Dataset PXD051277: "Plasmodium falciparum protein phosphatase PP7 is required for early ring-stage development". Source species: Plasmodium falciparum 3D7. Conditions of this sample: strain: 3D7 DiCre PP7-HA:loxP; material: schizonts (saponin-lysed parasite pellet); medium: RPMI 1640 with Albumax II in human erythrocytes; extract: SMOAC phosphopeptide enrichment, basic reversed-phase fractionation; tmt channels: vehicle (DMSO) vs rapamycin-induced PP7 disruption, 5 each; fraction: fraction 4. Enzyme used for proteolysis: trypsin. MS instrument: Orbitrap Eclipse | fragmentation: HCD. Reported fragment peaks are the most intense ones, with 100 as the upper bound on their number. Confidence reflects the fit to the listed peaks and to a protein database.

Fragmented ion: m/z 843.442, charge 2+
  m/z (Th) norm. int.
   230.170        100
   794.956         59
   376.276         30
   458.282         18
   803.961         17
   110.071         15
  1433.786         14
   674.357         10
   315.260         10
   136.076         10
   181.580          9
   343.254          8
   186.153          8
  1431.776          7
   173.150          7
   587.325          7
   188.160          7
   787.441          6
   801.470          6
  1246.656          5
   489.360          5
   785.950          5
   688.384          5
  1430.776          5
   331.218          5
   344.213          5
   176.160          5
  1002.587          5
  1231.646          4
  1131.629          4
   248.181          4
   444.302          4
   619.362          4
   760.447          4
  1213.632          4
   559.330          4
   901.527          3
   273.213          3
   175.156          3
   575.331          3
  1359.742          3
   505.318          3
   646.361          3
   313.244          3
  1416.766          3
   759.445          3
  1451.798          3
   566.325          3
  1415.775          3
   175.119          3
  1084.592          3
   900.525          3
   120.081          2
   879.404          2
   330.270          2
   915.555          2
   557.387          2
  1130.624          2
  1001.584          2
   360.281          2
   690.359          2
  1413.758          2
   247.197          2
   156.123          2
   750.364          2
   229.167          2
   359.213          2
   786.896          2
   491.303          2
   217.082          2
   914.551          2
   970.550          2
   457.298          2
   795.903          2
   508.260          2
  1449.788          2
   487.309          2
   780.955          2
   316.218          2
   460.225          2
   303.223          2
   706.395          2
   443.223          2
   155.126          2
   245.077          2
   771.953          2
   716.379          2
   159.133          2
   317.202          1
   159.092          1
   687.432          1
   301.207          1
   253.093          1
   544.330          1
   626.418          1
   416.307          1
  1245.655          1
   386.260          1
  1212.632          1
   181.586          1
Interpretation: (+229.16)-IDESLLS(+79.97)NEK(+229.16)
ID confidence: near certain
Other candidates: nothing close
Modified residues: a TMT 6/10/11-plex tag on the N-terminus, phosphorylation on S7 and a TMT 6/10/11-plex tag on K10
Monoisotopic mass: 1684.8690 Da
Intensity explained: 41%
Backbone bonds with an ion: 9 of 9
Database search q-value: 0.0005
Protein match: Zinc finger protein, putative (PF3D7_0308100, O77322)
Protein positions: 1480-1489
Protein's organism: Plasmodium falciparum
Neutral mass: 1684.869 Da
Peak annotations:
* 230.170 = intact tag
* 315.260 = a1
* 343.254 = b1
* 376.276 = y1
* 458.282 = b2
* 487.309 = y2-H2O
* 505.318 = y2
* 559.330 = a3
* 587.325 = b3
* 619.362 = y3
* 646.361 = a4
* 674.357 = b4
* 688.384 = y4-H3PO4
* 759.445 = a5
* 787.441 = b5
* 801.470 = y5-H3PO4
* 900.525 = b6
* 914.551 = y6-H3PO4
* 1001.584 = y7-H3PO4
* 1130.624 = y8-H3PO4
* 1212.632 = b9-H3PO4
* 1245.655 = y9-H3PO4